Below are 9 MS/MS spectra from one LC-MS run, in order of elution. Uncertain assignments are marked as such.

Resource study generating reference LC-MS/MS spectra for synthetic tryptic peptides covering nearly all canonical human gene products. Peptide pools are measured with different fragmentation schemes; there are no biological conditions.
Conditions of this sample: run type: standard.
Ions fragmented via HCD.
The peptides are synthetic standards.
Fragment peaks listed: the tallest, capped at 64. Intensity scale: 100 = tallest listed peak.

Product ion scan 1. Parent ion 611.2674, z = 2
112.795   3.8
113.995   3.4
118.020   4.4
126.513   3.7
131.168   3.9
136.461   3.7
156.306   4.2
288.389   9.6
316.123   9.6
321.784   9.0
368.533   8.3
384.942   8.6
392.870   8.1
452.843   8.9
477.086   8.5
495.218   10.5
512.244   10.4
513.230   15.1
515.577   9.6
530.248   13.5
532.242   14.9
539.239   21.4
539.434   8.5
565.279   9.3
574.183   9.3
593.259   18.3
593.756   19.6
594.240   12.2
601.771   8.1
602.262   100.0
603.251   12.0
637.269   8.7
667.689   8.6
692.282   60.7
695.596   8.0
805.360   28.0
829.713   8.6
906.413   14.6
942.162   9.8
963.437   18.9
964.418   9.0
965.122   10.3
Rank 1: GSNGTIC(cam)DNQR
Probability correct: 0.99
Explained peaks: 316.123 (b4), 512.244 (b6-H2O), 513.230 (b6-NH3), 530.248 (b6), 532.242 (y4), 539.239 (y9 2+), 602.262 (precursor-H2O 2+), 692.282 (y5), 805.360 (y6), 906.413 (y7), 963.437 (y8)

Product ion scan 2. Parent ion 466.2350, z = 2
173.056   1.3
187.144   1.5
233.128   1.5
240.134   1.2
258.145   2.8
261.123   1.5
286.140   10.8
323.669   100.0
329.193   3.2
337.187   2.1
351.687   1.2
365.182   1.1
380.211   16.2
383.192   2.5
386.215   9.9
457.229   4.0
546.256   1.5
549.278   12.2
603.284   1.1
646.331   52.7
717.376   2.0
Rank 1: GDLPYGPGR
Probability correct: 0.99
Explained peaks: 173.056 (b2), 233.128 (internal-PY-CO), 258.145 (a3), 261.123 (internal-PY), 286.140 (b3), 323.669 (y6 2+), 329.193 (y3), 365.182 (b4-H2O), 380.211 (y7 2+), 383.192 (b4), 386.215 (y4), 457.229 (precursor-H2O 2+), 546.256 (b5), 549.278 (y5), 646.331 (y6)

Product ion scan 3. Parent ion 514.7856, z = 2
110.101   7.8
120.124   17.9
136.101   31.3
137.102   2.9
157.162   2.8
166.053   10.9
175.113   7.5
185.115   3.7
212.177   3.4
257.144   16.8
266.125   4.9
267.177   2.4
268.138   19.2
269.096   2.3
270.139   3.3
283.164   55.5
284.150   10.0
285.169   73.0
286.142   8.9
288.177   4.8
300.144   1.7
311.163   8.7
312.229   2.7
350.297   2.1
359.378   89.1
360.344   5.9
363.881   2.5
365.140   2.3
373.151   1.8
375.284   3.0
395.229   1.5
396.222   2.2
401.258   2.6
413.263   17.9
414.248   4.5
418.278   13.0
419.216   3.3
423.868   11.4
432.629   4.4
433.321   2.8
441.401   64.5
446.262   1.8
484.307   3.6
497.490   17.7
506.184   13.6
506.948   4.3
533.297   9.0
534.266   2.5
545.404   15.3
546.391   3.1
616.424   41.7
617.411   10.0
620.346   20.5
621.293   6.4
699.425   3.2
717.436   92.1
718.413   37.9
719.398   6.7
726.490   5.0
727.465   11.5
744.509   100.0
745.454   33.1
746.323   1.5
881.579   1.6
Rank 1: FHQAGLSLR
Probability correct: 0.60
Explained peaks: 257.144 (a2), 419.216 (b8-NH3 2+)

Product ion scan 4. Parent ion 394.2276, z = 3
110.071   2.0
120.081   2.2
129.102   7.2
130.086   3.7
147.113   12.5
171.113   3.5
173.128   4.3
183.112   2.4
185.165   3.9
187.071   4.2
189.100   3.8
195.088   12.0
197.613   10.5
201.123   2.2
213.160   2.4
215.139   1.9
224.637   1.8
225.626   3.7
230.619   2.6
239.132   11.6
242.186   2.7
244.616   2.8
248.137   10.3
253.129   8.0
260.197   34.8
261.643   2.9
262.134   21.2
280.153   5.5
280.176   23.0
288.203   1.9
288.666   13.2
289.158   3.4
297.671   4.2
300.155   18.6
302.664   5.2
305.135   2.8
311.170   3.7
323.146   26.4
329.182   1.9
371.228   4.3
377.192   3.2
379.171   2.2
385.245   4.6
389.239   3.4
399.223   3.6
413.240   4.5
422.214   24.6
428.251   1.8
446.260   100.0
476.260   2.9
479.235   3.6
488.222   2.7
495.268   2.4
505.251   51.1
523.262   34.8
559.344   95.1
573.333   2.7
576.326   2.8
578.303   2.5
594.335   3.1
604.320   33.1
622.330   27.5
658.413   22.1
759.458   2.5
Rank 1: GHQVTVLGEIK
Probability correct: 0.99
Explained peaks: 110.071 (imm H), 129.102 (y1-H2O), 130.086 (y1-NH3), 147.113 (y1), 171.113 (internal-LG), 173.128 (internal-VT-CO), 183.112 (internal-VT-H2O), 185.165 (internal-VL-CO), 187.071 (internal-GE), 195.088 (b2), 201.123 (internal-VT), 213.160 (internal-VL), 242.186 (y2-H2O), 253.129 (b5-H2O 2+), 260.197 (y2), 262.134 (b5 2+), 280.176 (y5 2+), 300.155 (internal-LGE), 302.664 (b6-H2O 2+), 305.135 (b3-H2O), 311.170 (internal-QVT-H2O), 323.146 (b3), 329.182 (internal-QVT), 371.228 (y3-H2O), 389.239 (y3), 399.223 (internal-VLGE), 413.240 (internal-LGEI), 422.214 (b4), 428.251 (y4-H2O), 446.260 (y4), 495.268 (a5), 505.251 (b5-H2O), 523.262 (b5), 559.344 (y5), 594.335 (a6), 604.320 (b6-H2O), 622.330 (b6), 658.413 (y6), 759.458 (y7)

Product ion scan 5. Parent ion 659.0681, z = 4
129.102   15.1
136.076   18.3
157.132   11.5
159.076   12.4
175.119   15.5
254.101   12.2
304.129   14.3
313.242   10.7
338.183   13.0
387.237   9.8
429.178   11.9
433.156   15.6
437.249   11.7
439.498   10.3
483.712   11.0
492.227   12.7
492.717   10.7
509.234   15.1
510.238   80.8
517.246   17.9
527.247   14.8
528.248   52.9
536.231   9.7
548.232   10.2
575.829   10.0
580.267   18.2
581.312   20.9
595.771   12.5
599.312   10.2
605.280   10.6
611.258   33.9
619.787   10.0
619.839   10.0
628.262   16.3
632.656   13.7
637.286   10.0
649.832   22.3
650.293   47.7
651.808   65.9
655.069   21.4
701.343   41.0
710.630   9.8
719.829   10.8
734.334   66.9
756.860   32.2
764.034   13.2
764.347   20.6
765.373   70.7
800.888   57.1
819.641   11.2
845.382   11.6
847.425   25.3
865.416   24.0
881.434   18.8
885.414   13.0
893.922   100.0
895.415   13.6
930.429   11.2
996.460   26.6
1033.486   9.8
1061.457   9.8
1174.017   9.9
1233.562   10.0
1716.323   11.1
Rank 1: SEKPEYIGEAQVLQMHSSQNTEK
Probability correct: 0.90
Explained peaks: 129.102 (y1-H2O), 136.076 (imm Y), 517.246 (b9 2+), 651.808 (y11 2+), 701.343 (y12 2+), 734.334 (b6), 756.860 (y13-NH3 2+), 765.373 (y13 2+), 800.888 (y14 2+), 847.425 (b7), 865.416 (y15 2+), 885.414 (y16-NH3 2+), 893.922 (y16 2+), 930.429 (y8), 1033.486 (b9), 1061.457 (y9)

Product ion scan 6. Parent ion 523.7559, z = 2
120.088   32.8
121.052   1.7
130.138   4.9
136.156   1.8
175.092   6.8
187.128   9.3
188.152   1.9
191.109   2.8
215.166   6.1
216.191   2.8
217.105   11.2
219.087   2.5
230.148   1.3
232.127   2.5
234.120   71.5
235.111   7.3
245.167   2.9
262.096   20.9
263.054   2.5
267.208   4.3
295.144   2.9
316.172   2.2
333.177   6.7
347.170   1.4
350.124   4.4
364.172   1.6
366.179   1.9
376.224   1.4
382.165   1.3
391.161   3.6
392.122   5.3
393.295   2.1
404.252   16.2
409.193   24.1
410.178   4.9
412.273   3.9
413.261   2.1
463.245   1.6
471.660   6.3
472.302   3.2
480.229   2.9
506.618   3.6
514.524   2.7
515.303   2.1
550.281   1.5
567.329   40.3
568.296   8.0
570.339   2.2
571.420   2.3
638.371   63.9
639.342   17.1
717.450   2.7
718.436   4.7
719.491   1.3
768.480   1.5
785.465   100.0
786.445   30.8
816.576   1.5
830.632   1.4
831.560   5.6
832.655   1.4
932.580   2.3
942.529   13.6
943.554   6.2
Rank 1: NFFAYATGR
Probability correct: 0.70
Explained peaks: 234.120 (a2), 409.193 (b3), 480.229 (b4)

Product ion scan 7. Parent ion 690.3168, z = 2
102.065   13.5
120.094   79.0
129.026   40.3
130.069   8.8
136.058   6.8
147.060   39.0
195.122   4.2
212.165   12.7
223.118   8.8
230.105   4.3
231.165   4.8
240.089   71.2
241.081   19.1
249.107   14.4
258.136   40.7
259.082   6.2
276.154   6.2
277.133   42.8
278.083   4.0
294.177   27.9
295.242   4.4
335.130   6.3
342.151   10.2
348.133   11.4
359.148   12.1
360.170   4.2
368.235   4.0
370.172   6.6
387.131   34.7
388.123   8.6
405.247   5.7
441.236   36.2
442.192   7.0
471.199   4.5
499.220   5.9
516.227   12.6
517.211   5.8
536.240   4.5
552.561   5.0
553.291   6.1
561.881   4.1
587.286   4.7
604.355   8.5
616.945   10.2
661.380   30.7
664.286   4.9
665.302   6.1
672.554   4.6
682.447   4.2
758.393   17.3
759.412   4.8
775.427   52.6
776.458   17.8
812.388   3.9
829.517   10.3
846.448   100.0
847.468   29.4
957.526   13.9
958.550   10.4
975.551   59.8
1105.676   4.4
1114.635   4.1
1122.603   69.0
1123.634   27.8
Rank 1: EQFEANGYFFK
Probability correct: 0.60
Explained peaks: 241.081 (b2-NH3), 294.177 (y2), 587.286 (y4-NH3)

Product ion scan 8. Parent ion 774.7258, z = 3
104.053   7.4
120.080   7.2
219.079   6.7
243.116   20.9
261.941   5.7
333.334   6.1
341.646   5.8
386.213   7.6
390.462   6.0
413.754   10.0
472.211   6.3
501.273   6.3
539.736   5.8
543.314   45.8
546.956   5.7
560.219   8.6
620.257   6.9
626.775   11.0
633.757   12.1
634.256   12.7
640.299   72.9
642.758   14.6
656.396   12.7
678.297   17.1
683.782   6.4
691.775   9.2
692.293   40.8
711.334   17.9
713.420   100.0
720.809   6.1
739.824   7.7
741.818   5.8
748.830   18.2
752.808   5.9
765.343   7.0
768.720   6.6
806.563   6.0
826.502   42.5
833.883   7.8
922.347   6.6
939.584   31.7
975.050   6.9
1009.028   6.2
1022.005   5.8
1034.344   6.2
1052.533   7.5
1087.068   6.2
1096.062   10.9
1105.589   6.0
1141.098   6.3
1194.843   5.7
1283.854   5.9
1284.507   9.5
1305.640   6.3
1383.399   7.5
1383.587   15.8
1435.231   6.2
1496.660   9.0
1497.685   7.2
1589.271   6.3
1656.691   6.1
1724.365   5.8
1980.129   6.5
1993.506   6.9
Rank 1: MSSC(cam)NFTHATFVLIGIPGLEK
Probability correct: 0.90
Explained peaks: 104.053 (imm M), 120.080 (imm F), 219.079 (b2), 413.754 (y8 2+), 543.314 (y5), 560.219 (b10-H2O 2+), 633.757 (b11-H2O 2+), 634.256 (b11-H2O 2+ iso1), 642.758 (b11 2+), 656.396 (y6), 683.782 (b12-NH3 2+), 692.293 (b12 2+), 713.420 (y7), 739.824 (b13-H2O 2+), 748.830 (b13 2+), 768.720 (precursor-H2O 3+), 826.502 (y8), 833.883 (b15 2+), 939.584 (y9), 1009.028 (y18 2+), 1052.533 (y19 2+), 1096.062 (y20 2+), 1284.507 (b11), 1383.587 (b12), 1496.660 (b13)

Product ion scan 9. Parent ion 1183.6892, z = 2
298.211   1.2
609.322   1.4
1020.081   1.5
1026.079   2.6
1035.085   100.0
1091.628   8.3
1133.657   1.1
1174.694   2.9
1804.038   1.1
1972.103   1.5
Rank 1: ALLPPAGTGQTLLLQALVYDAIK
Probability correct: 0.90
Explained peaks: 298.211 (b3), 609.322 (y5), 1026.079 (y20-H2O 2+), 1035.085 (y20 2+), 1091.628 (y21 2+), 1133.657 (y10), 1174.694 (precursor-H2O 2+), 1804.038 (y17), 1972.103 (y19)